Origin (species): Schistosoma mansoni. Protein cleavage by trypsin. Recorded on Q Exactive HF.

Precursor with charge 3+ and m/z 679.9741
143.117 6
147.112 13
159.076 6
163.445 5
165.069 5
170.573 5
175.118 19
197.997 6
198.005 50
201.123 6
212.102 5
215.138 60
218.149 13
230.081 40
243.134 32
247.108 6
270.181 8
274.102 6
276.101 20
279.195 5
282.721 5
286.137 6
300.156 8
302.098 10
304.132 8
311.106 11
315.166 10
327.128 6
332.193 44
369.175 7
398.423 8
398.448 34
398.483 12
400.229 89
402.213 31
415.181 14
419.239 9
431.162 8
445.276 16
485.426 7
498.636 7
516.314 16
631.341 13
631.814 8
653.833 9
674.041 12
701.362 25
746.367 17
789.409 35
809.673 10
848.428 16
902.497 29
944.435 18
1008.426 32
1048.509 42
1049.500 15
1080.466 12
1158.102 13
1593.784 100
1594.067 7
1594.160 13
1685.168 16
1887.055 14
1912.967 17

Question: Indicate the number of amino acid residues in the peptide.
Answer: A total of 19 residues.

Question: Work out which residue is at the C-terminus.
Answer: The residue is lysine (K).

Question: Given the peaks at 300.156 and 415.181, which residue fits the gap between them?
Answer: Here the gap is 115.025, a match for aspartate (D) with its residue mass of 115.027.

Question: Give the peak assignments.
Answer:
mz,ion
147.112,y1
201.123,y2-NH3
215.138,a2
218.149,y2
243.134,b2
270.181,IGV internal
286.137,GDI internal
300.156,b3
302.098,EGD internal
304.132,GVM[Oxidation] internal
315.166,y3-NH3
332.193,y3
415.181,b4
445.276,y4
516.314,y5
631.341,y6
746.367,y7
944.435,y9-CH4SO
1008.426,y9

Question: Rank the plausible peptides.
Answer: LEGDIGVM[Oxidation]QADM[Oxidation]DDAINAK
Confidence: near certain, 99%
Other contenders: none

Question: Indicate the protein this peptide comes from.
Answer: Paramyosin (P06198), residues 647 to 665 (shared; other genes: 1).

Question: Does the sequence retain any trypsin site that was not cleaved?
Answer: Count: 0.

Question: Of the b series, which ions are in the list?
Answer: b2, b3 and b4.